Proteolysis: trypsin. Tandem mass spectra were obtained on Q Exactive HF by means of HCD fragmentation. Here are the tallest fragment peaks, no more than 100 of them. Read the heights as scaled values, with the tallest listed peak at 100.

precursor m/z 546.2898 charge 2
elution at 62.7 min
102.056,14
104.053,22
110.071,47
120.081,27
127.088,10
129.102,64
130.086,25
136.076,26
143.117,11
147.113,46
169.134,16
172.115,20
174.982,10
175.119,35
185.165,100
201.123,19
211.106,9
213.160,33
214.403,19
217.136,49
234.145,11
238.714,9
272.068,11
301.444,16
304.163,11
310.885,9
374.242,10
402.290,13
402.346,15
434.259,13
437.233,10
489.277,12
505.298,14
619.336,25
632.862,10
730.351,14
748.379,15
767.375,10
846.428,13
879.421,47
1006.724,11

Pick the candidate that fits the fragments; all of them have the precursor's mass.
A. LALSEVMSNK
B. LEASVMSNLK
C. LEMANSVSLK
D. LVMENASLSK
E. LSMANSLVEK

Option: D; peptide: LVMENASLSK. For the b and y ions, the match counts are 1 for A, 2 for B, 1 for C, 8 for D and 2 for E.

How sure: 0.99
Fragment matches: immonium E (102.06) | immonium M (104.05) | y1-H2O (129.10) | y1-NH3 (130.09) | y1 (147.11) | a2 (185.17) | b2 (213.16) | y2 (234.15) | y4 (434.26) | y5 (505.30) | y6 (619.34) | y7 (748.38) | y8 (879.42)